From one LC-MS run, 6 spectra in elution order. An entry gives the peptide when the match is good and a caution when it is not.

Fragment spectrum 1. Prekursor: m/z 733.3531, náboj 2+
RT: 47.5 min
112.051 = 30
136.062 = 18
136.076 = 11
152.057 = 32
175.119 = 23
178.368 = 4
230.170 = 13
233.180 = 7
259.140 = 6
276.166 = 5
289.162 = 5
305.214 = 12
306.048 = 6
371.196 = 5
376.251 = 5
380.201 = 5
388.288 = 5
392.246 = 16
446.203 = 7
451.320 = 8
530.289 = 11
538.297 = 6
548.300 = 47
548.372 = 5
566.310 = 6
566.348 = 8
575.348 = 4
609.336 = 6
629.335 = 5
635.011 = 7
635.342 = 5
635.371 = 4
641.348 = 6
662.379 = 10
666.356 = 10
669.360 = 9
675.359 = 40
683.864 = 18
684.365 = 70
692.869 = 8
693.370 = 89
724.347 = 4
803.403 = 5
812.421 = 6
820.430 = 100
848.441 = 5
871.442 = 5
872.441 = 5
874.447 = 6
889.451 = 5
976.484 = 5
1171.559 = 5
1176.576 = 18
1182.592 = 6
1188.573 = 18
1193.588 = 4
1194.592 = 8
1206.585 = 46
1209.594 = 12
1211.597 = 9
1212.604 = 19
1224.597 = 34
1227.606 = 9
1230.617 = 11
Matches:
  (tmtpro)-SSS(ph)PGGAYVTR (high, 90%)
  (tmtpro)-SS(ph)SPGGAYVTR (very low, 5%)
Localization is not certain.
Matched intensity: 36%
Bonds covered: 7 of 10
Measured neutral mass: 1464.692 Da
Peaks accounted for (best match):
175.119 y1 +R
276.166 y2 +T
538.297 y4 +YV
609.336 y5 +A
666.356 y6 +G
820.430 y8 +PG
392.246 b1 +(tmtpro)-S
259.140 y2-NH3
803.403 y8-NH3
889.451 y9-H3PO4
976.484 y10-H3PO4
548.300 b3-H3PO4
684.365 parent-H3PO4++
724.347 parent-H2O++
446.203 internal PGGAY
136.076 Imm-Y
305.214 whole tag

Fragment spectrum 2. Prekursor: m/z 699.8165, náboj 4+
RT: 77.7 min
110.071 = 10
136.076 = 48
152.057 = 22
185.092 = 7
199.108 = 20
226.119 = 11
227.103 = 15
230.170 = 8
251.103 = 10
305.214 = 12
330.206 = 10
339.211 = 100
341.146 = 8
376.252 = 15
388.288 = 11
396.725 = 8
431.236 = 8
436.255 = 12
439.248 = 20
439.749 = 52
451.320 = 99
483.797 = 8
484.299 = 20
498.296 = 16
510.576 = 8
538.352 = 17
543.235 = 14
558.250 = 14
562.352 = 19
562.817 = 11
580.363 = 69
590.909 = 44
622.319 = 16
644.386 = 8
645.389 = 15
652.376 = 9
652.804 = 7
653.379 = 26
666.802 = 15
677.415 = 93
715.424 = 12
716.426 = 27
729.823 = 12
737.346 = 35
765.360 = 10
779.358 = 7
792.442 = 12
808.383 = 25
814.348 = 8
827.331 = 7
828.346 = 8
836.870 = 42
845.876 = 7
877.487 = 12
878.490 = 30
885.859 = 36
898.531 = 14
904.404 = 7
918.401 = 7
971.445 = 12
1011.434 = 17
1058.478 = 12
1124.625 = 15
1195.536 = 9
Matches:
  (tmtpro)-MADDAYSHHS(ph)GVDYADPEK(tmtpro) (very high, 99%)
Matched intensity: 64%
Bonds covered: 14 of 18
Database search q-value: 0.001
Measured neutral mass: 2795.237 Da
Peaks accounted for:
451.320 y1 +K(tmtpro)
580.363 y2 +E
677.415 y3 +P
339.211 y3++
792.442 y4 +D
396.725 y4++
436.255 b1 +(tmtpro)-M
622.319 b3 +AD
737.346 b4 +D
808.383 b5 +A
971.445 b6 +Y
1058.478 b7 +S
1195.536 b8 +H
666.802 b9++ +H
828.346 b12++ +S(ph)GV
885.859 b13++ +D
590.909 b13+++
562.352 y2-H2O
330.206 y3-H2O++
904.404 y13-H2O++
729.823 b11-H3PO4++
779.358 b12-H3PO4++
836.870 b13-H3PO4++
918.401 b14-H3PO4++
1011.434 b16-H3PO4++
199.108 internal PE-CO
227.103 internal PE
251.103 internal YS
110.071 Imm-H
136.076 Imm-Y
305.214 whole tag

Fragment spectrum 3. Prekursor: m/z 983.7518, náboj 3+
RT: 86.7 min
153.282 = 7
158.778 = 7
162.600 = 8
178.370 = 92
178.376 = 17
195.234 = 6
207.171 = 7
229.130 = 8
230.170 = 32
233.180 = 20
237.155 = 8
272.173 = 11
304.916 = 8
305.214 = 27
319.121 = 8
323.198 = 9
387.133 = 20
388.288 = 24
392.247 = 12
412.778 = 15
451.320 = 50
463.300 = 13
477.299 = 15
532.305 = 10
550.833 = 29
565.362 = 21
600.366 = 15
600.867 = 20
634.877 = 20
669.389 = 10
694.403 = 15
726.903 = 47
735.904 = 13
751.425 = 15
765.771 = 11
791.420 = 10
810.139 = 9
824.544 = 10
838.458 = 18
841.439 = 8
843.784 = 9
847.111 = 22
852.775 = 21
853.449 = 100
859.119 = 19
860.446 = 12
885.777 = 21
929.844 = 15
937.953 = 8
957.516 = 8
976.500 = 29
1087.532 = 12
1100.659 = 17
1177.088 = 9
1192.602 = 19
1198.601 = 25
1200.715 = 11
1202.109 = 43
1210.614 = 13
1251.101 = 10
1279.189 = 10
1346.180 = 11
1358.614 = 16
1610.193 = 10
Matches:
  (tmtpro)-SK(tmtpro)EFVS(ph)S(ph)DES(ph)S(ph)SGENK(tmtpro) (low, 60%)
  (tmtpro)-SK(tmtpro)EFVS(ph)SDES(ph)S(ph)S(ph)GENK(tmtpro) (very low, 30%)
Localization is not certain.
Measured neutral mass: 2948.234 Da
Peaks accounted for (best match):
451.320 y1 +K(tmtpro)
565.362 y2 +N
694.403 y3 +E
751.425 y4 +G
838.458 y5 +S
392.247 b1 +(tmtpro)-S
824.544 b2 +K(tmtpro)
412.778 b2++
477.299 b3++ +E
1100.659 b4 +F
550.833 b4++
600.366 b5++ +V
634.877 b6-H3PO4++
305.214 whole tag
600.867 b5++ isotope

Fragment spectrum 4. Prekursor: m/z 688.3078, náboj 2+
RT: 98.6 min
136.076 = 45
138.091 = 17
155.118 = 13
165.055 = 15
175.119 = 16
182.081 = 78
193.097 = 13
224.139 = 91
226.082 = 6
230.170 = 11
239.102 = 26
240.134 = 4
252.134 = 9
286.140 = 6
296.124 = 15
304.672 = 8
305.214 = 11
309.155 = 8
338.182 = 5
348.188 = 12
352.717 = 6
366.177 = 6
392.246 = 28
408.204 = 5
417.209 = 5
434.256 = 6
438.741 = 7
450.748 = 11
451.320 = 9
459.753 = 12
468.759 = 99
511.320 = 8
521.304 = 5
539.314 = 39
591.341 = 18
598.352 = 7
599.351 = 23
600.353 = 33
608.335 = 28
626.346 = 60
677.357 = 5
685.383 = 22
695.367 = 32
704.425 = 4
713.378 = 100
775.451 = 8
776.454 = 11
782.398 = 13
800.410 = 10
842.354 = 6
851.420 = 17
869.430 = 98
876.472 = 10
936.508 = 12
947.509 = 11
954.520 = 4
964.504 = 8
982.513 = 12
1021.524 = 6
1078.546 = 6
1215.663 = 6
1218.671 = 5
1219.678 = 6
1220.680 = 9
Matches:
  (tmtpro)-SFSSSS(ph)IGGY (high, 95%)
Matched intensity: 51%
Bonds covered: 8 of 9
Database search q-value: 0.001
Measured neutral mass: 1374.601 Da
Peaks accounted for:
182.081 y1 +Y
239.102 y2 +G
296.124 y3 +G
392.246 b1 +(tmtpro)-S
539.314 b2 +F
626.346 b3 +S
713.378 b4 +S
800.410 b5 +S
521.304 b2-H2O
608.335 b3-H2O
695.367 b4-H2O
782.398 b5-H2O
869.430 b6-H3PO4
982.513 b7-H3PO4
511.320 a2
598.352 a3
685.383 a4
136.076 Imm-Y
305.214 whole tag

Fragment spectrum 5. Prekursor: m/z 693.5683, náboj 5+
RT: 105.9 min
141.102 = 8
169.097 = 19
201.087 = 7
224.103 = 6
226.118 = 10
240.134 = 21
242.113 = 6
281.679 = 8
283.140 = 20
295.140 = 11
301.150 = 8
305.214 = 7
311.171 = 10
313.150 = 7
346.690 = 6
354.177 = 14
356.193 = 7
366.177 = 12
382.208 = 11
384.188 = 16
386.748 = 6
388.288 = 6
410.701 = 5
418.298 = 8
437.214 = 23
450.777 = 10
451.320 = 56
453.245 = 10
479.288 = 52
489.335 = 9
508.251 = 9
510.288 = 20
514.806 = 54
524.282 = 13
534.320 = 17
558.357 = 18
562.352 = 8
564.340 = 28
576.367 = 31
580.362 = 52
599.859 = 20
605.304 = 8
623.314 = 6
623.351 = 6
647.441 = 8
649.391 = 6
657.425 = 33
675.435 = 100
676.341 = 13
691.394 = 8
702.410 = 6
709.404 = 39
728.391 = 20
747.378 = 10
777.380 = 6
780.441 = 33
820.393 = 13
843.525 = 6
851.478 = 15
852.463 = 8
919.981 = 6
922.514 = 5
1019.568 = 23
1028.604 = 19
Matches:
  (tmtpro)-LASVPAGGAVAVSAAPGSAAPAAGS(ph)APAAAEEK(tmtpro) at M+1 (high, 85%)
  another sequence or form (very low, 15%)
Matched intensity: 66%
Bonds covered: 14 of 32
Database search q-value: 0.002
Measured neutral mass: 3462.805 Da (M+1 peak)
Peaks accounted for:
451.320 y1 +K(tmtpro)
580.362 y2 +E
709.404 y3 +E
780.441 y4 +A
851.478 y5 +A
922.514 y6 +A
1019.568 y7 +P
510.288 y7++
777.380 y13++
418.298 b1 +(tmtpro)-L
489.335 b2 +A
576.367 b3 +S
675.435 b4 +V
843.525 b6 +PA
1028.604 b9 +GGA
562.352 y2-H2O
281.679 y2-H2O++
691.394 y3-H2O
346.690 y3-NH3++
382.208 y4-NH3++
453.245 y6-NH3++
728.391 y13-H3PO4++
919.981 y18-H3PO4++
558.357 b3-H2O
657.425 b4-H2O
647.441 a4
141.102 internal PA-CO
169.097 internal PA
201.087 internal AE
224.103 internal PGS-H2O
226.118 internal PAG
240.134 internal AAP
242.113 internal PGS
283.140 internal PAGG
311.171 internal AAPA
313.150 internal APGS
354.177 internal PAGGA
384.188 internal PGSAA
305.214 whole tag

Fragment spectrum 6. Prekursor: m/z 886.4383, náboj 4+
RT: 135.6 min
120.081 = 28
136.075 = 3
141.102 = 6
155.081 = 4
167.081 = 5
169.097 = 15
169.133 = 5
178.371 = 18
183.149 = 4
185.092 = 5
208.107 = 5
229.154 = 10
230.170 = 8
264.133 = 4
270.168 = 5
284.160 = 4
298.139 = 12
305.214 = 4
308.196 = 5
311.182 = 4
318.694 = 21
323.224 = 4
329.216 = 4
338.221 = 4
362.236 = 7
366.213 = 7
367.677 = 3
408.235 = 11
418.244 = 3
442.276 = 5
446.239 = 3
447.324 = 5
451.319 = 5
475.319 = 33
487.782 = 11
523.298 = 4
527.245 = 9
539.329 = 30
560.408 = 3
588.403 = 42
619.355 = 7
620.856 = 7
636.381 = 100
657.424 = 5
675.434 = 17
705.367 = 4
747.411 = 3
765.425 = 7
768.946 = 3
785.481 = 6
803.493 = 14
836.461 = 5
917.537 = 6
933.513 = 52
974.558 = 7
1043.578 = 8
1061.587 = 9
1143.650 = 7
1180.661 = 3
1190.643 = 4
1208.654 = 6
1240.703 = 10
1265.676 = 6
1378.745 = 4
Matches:
  (tmtpro)-GLLSQNGSFGPSPVSGGEC(cam)S(ph)PPLPAEPPGRPL (low, 45%)
  (tmtpro)-GLLSQNGSFGPS(ph)PVSGGEC(cam)SPPLPAEPPGRPL (low, 45%)
  (tmtpro)-GLLSQNGSFGPSPVS(ph)GGEC(cam)SPPLPAEPPGRPL (very low, 10%)
Localization is not certain.
Measured neutral mass: 3541.724 Da
Peaks accounted for (best match):
229.154 y2 +PL
442.276 y4 +GR
539.329 y5 +P
270.168 y5++
636.381 y6 +P
318.694 y6++
765.425 y7 +E
836.461 y8 +A
933.513 y9 +P
1143.650 y11 +PL
1240.703 y12 +P
620.856 y12++
362.236 b1 +(tmtpro)-G
475.319 b2 +L
588.403 b3 +L
675.434 b4 +S
803.493 b5 +Q
917.537 b6 +N
974.558 b7 +G
1061.587 b8 +S
1208.654 b9 +F
1265.676 b10 +G
619.355 y6-NH3
747.411 y7-H2O
657.424 b4-H2O
785.481 b5-H2O
1043.578 b8-H2O
1190.643 b9-H2O
447.324 a2
560.408 a3
1180.661 a9
141.102 internal PA-CO
155.081 internal GP
167.081 internal PS-H2O
169.097 internal PA
185.092 internal PS
284.160 internal SPV
298.139 internal PAE
308.196 internal PPL
311.182 internal PGR
408.235 internal PPGR
527.245 internal PVSGGE
120.081 Imm-F
305.214 whole tag

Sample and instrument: The sample was obtained from Mus musculus. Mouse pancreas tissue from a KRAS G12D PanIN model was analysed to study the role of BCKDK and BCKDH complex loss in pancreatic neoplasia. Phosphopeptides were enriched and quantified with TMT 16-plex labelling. Experimental condition: material: pancreas tissue; extract: phosphopeptide enrichment (Fe-NTA). Enzymatic digestion was performed using trypsin. These are HCD spectra acquired on Orbitrap Fusion Lumos.